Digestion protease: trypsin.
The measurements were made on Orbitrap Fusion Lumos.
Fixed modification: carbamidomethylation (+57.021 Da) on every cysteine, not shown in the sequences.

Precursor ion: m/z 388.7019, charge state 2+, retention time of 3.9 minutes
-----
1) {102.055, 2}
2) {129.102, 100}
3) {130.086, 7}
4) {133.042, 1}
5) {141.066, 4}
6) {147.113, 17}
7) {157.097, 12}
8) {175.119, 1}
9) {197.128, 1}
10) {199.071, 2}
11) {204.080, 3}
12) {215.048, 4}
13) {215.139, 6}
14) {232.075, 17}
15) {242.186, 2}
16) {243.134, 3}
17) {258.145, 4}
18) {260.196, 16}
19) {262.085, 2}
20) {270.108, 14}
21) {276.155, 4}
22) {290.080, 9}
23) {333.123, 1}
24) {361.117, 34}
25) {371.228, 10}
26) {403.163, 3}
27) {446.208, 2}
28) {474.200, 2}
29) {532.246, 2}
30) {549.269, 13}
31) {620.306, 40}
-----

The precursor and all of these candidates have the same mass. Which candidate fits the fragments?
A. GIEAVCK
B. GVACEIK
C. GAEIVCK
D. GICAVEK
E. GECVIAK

B; GVACEIK.

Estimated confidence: very likely, 95%
Fragment ions: 147.11: y1, 260.20: y2, 549.27: y4, 620.31: y5, 157.10: b2, 130.09: y1-NH3, 242.19: y2-H2O, 371.23: y3-H2O, 532.25: y4-NH3, 129.10: a2, 204.08: internal AC-CO, 215.14: internal EI-CO, 232.08: internal AC, 243.13: internal EI, 262.09: internal CE-CO, 290.08: internal CE, 361.12: internal ACE, 403.16: internal CEI, 474.20: internal ACEI, 102.06: immonium E, 133.04: immonium C(cam)